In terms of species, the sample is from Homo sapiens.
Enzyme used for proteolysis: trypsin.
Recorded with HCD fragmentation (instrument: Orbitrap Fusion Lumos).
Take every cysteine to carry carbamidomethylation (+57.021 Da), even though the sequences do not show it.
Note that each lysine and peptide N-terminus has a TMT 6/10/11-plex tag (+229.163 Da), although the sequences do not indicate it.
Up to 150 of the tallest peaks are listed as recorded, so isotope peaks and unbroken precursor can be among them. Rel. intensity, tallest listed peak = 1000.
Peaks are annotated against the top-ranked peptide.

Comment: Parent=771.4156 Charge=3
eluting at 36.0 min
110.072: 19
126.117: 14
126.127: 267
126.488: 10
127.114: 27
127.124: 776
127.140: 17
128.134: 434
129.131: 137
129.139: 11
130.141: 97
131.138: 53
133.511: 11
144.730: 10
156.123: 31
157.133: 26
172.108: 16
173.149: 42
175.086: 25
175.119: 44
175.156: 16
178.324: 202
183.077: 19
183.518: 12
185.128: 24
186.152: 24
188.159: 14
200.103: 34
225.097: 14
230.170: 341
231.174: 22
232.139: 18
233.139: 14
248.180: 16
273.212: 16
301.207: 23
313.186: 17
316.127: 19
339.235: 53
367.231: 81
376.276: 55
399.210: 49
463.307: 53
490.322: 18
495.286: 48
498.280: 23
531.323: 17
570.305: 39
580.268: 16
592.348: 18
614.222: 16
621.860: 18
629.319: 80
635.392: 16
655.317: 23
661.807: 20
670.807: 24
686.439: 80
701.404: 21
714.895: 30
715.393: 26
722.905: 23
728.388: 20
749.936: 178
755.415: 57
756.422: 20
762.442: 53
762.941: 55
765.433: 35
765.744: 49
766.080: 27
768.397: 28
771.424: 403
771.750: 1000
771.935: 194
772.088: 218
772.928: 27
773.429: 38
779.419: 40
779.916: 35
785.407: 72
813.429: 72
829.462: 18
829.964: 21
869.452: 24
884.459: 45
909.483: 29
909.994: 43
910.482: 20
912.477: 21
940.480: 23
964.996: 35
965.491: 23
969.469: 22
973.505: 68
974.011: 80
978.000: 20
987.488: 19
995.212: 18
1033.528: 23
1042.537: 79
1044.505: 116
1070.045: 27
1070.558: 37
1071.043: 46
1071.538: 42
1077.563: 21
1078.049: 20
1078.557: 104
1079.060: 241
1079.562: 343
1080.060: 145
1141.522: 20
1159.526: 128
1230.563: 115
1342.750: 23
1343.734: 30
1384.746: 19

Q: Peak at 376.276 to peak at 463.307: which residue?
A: Taking the difference yields 87.031, in agreement with serine (S), residue mass 87.032.

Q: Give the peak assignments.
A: 376.276 [y1], 463.307 [y2], 592.348 [y3], 755.415 [y4], 884.459 [y5], 829.462 [y10++], 909.483 [y11++], 973.505 [y12++], 367.231 [b1], 495.286 [b2], 655.317 [b3], 768.397 [b4], 869.452 [b5], 940.480 [b6], 714.895 [b8++], 779.419 [b9++], 964.996 [y12-NH3++], 339.235 [a1], 765.744 [prec-NH3+++], 110.072 [imm H], 230.170 [intact tag], 126.117 [tag reporter], 126.127 [tag reporter], 127.124 [tag reporter], 128.134 [tag reporter], 129.131 [tag reporter], 129.139 [tag reporter], 130.141 [tag reporter], 131.138 [tag reporter], 231.174 [intact tag isotope], 715.393 [b8++ isotope], 756.422 [y4 isotope], 766.080 [prec-NH3+++ isotope], 779.916 [b9++ isotope], 829.964 [y10++ isotope], 965.491 [y12-NH3++ isotope], 974.011 [y12++ isotope]

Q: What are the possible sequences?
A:
  HQCITAMKEYESK: 0.99

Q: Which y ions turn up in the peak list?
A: y1, y2, y3, y4, y5, y10, y11 and y12.

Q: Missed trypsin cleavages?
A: n = 1; after K8.

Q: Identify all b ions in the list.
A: b1, b2, b3, b4, b5, b6, b8 and b9.